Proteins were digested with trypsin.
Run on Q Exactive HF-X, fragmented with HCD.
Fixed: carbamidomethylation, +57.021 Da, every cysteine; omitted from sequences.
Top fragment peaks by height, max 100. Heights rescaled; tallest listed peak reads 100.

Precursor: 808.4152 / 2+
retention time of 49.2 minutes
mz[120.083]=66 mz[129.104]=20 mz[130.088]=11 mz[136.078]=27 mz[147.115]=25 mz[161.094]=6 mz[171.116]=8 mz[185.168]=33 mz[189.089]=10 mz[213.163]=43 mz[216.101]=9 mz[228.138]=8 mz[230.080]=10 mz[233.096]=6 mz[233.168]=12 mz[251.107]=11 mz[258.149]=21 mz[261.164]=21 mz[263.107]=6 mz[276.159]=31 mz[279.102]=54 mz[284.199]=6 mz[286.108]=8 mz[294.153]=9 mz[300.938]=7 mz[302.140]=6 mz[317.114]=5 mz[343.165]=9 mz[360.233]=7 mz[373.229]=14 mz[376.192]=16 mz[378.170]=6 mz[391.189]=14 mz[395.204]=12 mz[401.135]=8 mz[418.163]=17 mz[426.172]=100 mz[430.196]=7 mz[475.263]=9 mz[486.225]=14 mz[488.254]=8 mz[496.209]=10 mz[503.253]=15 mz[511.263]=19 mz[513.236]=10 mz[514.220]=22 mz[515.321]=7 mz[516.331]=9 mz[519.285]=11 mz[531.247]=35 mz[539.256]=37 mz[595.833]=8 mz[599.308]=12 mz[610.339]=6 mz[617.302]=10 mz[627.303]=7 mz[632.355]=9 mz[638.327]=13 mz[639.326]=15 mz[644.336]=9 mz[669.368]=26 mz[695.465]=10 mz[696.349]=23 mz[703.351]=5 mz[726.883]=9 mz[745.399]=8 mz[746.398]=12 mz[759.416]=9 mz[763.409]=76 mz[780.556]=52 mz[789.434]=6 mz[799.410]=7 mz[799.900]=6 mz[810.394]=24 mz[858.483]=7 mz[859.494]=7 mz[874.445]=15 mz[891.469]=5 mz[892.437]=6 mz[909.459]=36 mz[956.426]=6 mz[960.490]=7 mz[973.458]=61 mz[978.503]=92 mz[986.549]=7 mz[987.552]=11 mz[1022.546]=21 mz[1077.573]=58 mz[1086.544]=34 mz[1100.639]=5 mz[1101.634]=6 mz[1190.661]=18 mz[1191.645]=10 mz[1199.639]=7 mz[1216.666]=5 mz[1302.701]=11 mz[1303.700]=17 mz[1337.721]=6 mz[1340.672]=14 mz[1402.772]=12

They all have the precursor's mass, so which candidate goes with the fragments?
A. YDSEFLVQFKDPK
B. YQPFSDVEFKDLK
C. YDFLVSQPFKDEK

Option C. Matched b and y fragment ions: 5 for A, 2 for B and 18 for C.

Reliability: 0.99
Fragment ions: [(147.115, "y1"), (276.159, "y2"), (391.189, "y3"), (519.285, "y4"), (763.409, "y6"), (891.469, "y7"), (978.503, "y8"), (1077.573, "y9"), (1190.661, "y10"), (595.833, "y10++"), (1337.721, "y11"), (669.368, "y11++"), (726.883, "y12++"), (279.102, "b2"), (426.172, "b3"), (539.256, "b4"), (638.327, "b5"), (1340.672, "b11"), (129.104, "y1-H2O"), (130.088, "y1-NH3"), (258.149, "y2-H2O"), (745.399, "y6-H2O"), (874.445, "y7-NH3"), (960.490, "y8-H2O"), (251.107, "a2"), (511.263, "a4"), (799.410, "parent-H2O++"), (799.900, "parent-NH3++"), (185.168, "int. LV-CO"), (213.163, "int. LV"), (216.101, "int. SQ"), (233.168, "int. FL-CO"), (261.164, "int. FL"), (263.107, "int. DF"), (360.233, "int. FLV"), (373.229, "int. PFK"), (376.192, "int. DFL"), (475.263, "int. DFLV"), (488.254, "int. PFKD"), (617.302, "int. PFKDE"), (120.083, "immonium F"), (136.078, "immonium Y")]